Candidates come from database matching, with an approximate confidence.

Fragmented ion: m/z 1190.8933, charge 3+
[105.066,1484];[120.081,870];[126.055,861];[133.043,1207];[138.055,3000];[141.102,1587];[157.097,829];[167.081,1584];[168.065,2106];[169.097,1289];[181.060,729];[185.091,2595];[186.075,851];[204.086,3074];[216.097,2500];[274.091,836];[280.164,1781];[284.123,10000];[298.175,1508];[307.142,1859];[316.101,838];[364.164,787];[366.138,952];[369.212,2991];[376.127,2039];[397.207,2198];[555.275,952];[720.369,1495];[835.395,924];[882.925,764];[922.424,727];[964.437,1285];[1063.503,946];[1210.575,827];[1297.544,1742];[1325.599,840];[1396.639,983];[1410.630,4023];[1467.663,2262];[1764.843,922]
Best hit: SQC[Carbamidomethyl]LAEIEHDNIPADLPSIAADFVEDKE[Carbamidomethyl]VC[Carbamidomethyl]K (confidence 20%); SQC[Carbamidomethyl]LAEIEHDNIPADLPSIAADFVEDK[Carbamidomethyl]EVC[Carbamidomethyl]K (confidence 20%)
Positional isomers that this scan does not fully resolve.
Observed mass: 3569.658 Da
Ion assignments (top candidate):
mz,ion
307.142,y2 +C[Carbamidomethyl]K
720.369,y5 +KE[Carbamidomethyl]V
835.395,y6 +D
964.437,y7 +E
1063.503,y8 +V
1210.575,y9 +F
1325.599,y10 +D
1396.639,y11 +A
1467.663,y12 +A
1764.843,y15 +PSI
882.925,y15(2+)
216.097,b2 +SQ
376.127,b3 +C[Carbamidomethyl]
1297.544,b11
1410.630,b12 +I
280.164,LPS-H2O internal
284.123,PAD internal
298.175,LPS internal
369.212,PSIA internal
397.207,IPAD internal
555.275,PSIAAD internal
120.081,imm F
133.043,imm C(cam)

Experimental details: Sample source (organism): Rattus norvegicus. The sample: method: nanoLC-MS/MS, data-dependent acquisition, label-free. The protease used was trypsin.